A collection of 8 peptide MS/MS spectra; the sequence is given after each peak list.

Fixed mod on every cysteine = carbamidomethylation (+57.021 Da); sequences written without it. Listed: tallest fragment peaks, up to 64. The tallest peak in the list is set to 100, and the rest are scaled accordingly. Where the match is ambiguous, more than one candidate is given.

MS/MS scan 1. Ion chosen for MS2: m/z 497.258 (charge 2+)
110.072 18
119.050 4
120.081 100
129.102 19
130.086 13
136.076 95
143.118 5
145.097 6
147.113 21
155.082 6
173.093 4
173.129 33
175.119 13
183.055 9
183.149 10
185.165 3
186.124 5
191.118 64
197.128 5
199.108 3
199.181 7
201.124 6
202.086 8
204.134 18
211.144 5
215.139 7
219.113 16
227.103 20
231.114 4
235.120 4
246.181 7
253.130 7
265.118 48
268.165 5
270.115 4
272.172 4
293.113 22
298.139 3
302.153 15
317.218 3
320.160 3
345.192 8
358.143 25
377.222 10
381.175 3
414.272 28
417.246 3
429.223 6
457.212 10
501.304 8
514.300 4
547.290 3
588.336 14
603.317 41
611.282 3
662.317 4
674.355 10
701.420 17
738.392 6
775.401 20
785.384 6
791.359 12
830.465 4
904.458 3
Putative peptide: AFTAPEMVK
Confidence: 99%
Formula: C45H72N10O13S | Observed mass: 992.501 Da | Order not shown by the fragments: A1-F2, P5-E6
Annotation: {"immonium F": 120.081, "y1-H2O": 129.102, "y1-NH3": 130.086, "y1": 147.113, "a2": 191.118, "b2": 219.113, "y2": 246.181, "internal-APE": 298.139, "b3-H2O": 302.153, "b3": 320.160, "internal-PEM": 358.143, "y3": 377.222, "internal-PEMV": 457.212, "y5": 603.317, "y6": 674.355, "y7": 775.401, "y8-H2O": 904.458}

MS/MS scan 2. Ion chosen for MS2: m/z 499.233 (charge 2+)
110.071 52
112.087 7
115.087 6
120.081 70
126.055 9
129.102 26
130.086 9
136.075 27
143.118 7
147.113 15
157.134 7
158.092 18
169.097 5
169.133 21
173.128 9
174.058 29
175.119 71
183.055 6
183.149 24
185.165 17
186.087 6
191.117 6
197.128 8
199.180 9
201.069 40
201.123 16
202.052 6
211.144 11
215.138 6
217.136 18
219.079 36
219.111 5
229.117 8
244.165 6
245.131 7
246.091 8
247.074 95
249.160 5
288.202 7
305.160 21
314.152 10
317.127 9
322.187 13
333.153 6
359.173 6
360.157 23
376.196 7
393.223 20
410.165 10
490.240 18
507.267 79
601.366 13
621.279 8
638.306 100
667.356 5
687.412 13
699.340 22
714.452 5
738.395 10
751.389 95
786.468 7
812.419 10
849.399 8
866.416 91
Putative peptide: MDLMNAFR
Confidence: 99%
Formula: C42H68N12O12S2 | Observed mass: 996.451 Da | Order not shown by the fragments: none
Annotation: {"immonium R-NH3": 112.087, "immonium F": 120.081, "y1-NH3": 158.092, "y1": 175.119, "internal-NA": 186.087, "internal-AF-CO": 191.117, "internal-DL-CO": 201.123, "internal-LM-CO": 217.136, "a2": 219.079, "internal-AF": 219.111, "internal-DL": 229.117, "internal-LM": 245.131, "internal-MN": 246.091, "b2": 247.074, "y2-NH3": 305.160, "internal-MNA": 317.127, "y2": 322.187, "internal-NAF": 333.153, "internal-LMN": 359.173, "b3": 360.157, "y6^2": 376.196, "y3": 393.223, "y4-NH3": 490.240, "y4": 507.267, "y5-NH3": 621.279, "y5": 638.306, "y6": 751.389, "y7": 866.416}

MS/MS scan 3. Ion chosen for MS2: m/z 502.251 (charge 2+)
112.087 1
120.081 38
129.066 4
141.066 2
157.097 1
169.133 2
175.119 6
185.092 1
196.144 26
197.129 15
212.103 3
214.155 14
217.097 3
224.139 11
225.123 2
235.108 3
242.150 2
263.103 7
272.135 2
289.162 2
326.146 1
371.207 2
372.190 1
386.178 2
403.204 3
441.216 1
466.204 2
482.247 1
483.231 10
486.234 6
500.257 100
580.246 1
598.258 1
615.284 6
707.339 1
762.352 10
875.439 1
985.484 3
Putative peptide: QLFDPNNR
Confidence: 99%
Formula: C43H66N14O14 | Observed mass: 1002.487 Da | Order not shown by the fragments: none
Annotation: {"immonium R-NH3": 112.087, "immonium F": 120.081, "y1": 175.119, "internal-PN": 212.103, "a2": 214.155, "b2-H2O": 224.139, "b2-NH3": 225.123, "internal-FD-CO": 235.108, "b2": 242.150, "internal-FD": 263.103, "y2-NH3": 272.135, "y2": 289.162, "internal-PNN": 326.146, "b3-H2O": 371.207, "b3-NH3": 372.190, "y3-NH3": 386.178, "y3": 403.204, "y4-H2O": 482.247, "y4-NH3": 483.231, "b4-H2O": 486.234, "y4": 500.257, "y5-NH3": 598.258, "y5": 615.284, "y6": 762.352, "y7": 875.439}

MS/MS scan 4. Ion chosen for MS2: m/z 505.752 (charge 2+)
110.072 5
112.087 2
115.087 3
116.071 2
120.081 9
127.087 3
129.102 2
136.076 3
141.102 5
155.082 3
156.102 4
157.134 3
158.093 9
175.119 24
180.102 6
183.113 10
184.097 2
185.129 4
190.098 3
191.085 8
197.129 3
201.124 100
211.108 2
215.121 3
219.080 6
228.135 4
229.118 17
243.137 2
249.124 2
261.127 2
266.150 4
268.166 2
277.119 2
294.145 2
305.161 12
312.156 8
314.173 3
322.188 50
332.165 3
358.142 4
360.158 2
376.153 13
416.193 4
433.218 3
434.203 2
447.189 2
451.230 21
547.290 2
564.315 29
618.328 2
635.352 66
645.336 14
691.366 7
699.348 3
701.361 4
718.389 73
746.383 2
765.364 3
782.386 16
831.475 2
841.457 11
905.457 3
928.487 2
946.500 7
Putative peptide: DLM[+15.9949]ALEFR
Confidence: 99%
Formula: C44H71N11O14S | Observed mass: 1009.489 Da | Order not shown by the fragments: D1-L2
Annotation: {"immonium R-NH3": 112.087, "immonium F": 120.081, "internal-AL-CO": 157.134, "y1-NH3": 158.093, "y1": 175.119, "internal-AL": 185.129, "internal-M[+15.9949]A-CO": 191.085, "a2": 201.124, "b2-H2O": 211.108, "internal-M[+15.9949]A": 219.080, "b2": 229.118, "internal-EF-CO": 249.124, "internal-LM[+15.9949]": 261.127, "internal-EF": 277.119, "y2-NH3": 305.161, "b3-CH4SO": 312.156, "internal-ALE": 314.173, "y2": 322.188, "internal-LM[+15.9949]A": 332.165, "b3-H2O": 358.142, "b3": 376.153, "y3-H2O": 433.218, "y3-NH3": 434.203, "b4": 447.189, "y3": 451.230, "y4-NH3": 547.290, "y4": 564.315, "y5-NH3": 618.328, "y5": 635.352, "y6-CH4SO": 718.389, "y6-NH3": 765.364, "y6": 782.386, "y7-CH4SO": 831.475}

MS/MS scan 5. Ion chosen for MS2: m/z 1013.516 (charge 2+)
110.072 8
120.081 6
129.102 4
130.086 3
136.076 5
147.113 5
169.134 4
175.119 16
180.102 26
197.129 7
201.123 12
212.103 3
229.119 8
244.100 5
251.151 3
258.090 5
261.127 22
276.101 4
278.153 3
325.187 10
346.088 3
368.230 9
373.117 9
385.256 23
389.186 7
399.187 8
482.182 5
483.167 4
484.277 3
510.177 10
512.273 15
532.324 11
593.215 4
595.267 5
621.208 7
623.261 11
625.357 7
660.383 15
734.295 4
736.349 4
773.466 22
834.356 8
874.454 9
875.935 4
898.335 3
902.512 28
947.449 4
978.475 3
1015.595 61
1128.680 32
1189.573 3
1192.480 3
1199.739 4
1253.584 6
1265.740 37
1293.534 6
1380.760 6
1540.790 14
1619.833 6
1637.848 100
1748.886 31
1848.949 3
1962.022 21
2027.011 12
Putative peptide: LM[+15.9949]QPCDHIIEIQFPLR
Confidence: 99%
Formula: C90H144N24O25S2 | Observed mass: 2025.017 Da | Order not shown by the fragments: L1-M2, P14-L15
Annotation: {"immonium H": 110.072, "immonium F": 120.081, "y1": 175.119, "b2-CH4SO": 197.129, "internal-HI": 251.151, "internal-PC": 258.090, "b2": 261.127, "internal-M[+15.9949]Q": 276.101, "b3-CH4SO": 325.187, "y3-NH3": 368.230, "internal-PCD": 373.117, "y3": 385.256, "b3": 389.186, "internal-IEIQ": 484.277, "internal-PCDH": 510.177, "y4": 532.324, "internal-PCDHI": 623.261, "y5": 660.383, "internal-PCDHII": 736.349, "y6": 773.466, "b7-CH4SO": 834.356, "y14-H2O^2": 874.454, "y7": 902.512, "y8": 1015.595, "y9": 1128.680, "b10-CH4SO": 1189.573, "y10": 1265.740, "y11": 1380.760, "y12": 1540.790, "y13-H2O": 1619.833, "y13": 1637.848, "y14-NH3": 1748.886, "y15-CH4SO": 1848.949}

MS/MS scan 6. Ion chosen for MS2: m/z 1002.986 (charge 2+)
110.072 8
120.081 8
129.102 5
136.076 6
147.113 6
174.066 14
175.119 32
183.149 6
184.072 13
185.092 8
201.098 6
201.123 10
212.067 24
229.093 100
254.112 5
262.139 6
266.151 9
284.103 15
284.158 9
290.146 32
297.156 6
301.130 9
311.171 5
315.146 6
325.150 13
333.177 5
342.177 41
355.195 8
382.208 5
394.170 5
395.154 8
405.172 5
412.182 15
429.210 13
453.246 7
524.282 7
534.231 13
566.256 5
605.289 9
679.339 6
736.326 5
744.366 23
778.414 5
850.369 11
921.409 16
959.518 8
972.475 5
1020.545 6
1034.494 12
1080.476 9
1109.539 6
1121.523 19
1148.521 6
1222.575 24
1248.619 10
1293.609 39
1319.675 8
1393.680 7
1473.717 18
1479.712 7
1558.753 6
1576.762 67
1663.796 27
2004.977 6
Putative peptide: NNISPSVATSLANMSLDDR
Confidence: 99%
Formula: C81H137N25O32S | Observed mass: 2003.957 Da | Order not shown by the fragments: S6-V7, S15-L16
Annotation: {"y1": 175.119, "internal-SP": 185.092, "a2": 201.098, "internal-IS": 201.123, "b2-NH3": 212.067, "b2": 229.093, "y2": 290.146, "b3-NH3": 325.150, "b3": 342.177, "internal-PSVA": 355.195, "y3": 405.172, "b4-NH3": 412.182, "b4": 429.210, "y5": 605.289, "y6": 736.326, "y7": 850.369, "y8": 921.409, "y9": 1034.494, "y10": 1121.523, "y11": 1222.575, "y12": 1293.609, "y14": 1479.712, "y15-H2O": 1558.753, "y15": 1576.762, "y16": 1663.796, "precursor": 2004.977}

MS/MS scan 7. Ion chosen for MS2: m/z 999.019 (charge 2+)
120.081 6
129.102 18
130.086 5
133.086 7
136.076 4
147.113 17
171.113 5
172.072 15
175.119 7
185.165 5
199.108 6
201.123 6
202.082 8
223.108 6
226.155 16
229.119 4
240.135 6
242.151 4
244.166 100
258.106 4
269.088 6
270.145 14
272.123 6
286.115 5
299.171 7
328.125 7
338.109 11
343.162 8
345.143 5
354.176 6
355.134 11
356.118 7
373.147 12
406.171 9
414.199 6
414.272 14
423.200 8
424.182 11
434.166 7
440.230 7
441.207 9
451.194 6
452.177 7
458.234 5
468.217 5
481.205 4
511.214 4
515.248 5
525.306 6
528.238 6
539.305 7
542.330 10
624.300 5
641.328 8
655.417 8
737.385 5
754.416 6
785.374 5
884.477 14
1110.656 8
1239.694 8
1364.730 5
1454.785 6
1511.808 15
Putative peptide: GNNSLGSQEILNDIQGIPK
Confidence: 99%
Formula: C84H141N25O31 | Observed mass: 1996.023 Da | Order not shown by the fragments: G1-N2, S7-Q8, N12-D13, G16-I17
Annotation: {"y1-H2O": 129.102, "y1-NH3": 130.086, "y1": 147.113, "internal-LG": 171.113, "b2": 172.072, "internal-SL": 201.123, "internal-NS": 202.082, "y2-H2O": 226.155, "internal-DI": 229.119, "internal-IQ": 242.151, "y2": 244.166, "internal-QE": 258.106, "b3-NH3": 269.088, "b3": 286.115, "internal-IQG": 299.171, "internal-LND": 343.162, "internal-SQE": 345.143, "b4-H2O": 355.134, "b4-NH3": 356.118, "b4": 373.147, "internal-DIQG": 414.199, "y4": 414.272, "b5-H2O": 468.217, "y5-NH3": 525.306, "y5": 542.330, "y6": 655.417, "y8": 884.477, "y10": 1110.656, "y11": 1239.694, "y13": 1454.785, "y14": 1511.808}

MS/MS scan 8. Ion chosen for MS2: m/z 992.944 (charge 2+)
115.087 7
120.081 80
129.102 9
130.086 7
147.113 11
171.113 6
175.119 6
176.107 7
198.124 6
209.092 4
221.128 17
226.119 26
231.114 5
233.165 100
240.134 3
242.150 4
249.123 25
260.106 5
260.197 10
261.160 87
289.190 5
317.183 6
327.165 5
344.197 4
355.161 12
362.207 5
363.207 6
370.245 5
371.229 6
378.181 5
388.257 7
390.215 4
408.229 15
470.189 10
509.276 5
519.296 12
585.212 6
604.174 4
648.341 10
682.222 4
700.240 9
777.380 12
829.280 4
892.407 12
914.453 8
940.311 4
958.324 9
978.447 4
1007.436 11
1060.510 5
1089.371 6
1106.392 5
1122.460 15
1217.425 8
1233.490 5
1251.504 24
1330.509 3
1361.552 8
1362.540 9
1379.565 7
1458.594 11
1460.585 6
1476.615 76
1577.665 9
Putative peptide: FIFTPQEDDDEEMQLK
Confidence: 99%
Formula: C87H129N19O32S | Observed mass: 1983.873 Da | Order not shown by the fragments: F1-I2
Annotation: {"immonium F": 120.081, "y1-H2O": 129.102, "y1-NH3": 130.086, "y1": 147.113, "internal-PQ-CO": 198.124, "internal-FT-CO": 221.128, "internal-PQ": 226.119, "internal-FT-H2O": 231.114, "a2": 233.165, "internal-QL": 242.150, "internal-FT": 249.123, "internal-MQ": 260.106, "y2": 260.197, "b2": 261.160, "internal-TPQ": 327.165, "internal-IFT-H2O": 344.197, "internal-PQE": 355.161, "internal-IFT": 362.207, "y3-H2O": 370.245, "y3-NH3": 371.229, "y3": 388.257, "b3-H2O": 390.215, "b3": 408.229, "internal-PQED": 470.189, "b4": 509.276, "y4": 519.296, "internal-PQEDD": 585.212, "y5": 648.341, "internal-PQEDDD": 700.240, "y6": 777.380, "y7": 892.407, "y8": 1007.436, "y9": 1122.460, "y10-H2O": 1233.490, "y10": 1251.504, "y11-H2O": 1361.552, "y11-NH3": 1362.540, "y11": 1379.565, "y12-H2O": 1458.594, "y12": 1476.615, "y13": 1577.665}

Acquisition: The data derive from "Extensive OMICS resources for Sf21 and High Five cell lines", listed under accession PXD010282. Species listed for the study: Spodoptera frugiperda and Trichoplusia ni. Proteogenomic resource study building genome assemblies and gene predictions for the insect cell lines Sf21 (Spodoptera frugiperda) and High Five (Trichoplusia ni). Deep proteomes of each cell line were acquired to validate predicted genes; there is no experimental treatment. Digested with trypsin. Processing: isotope clusters collapsed and converted to charge 1; other peaks left as measured.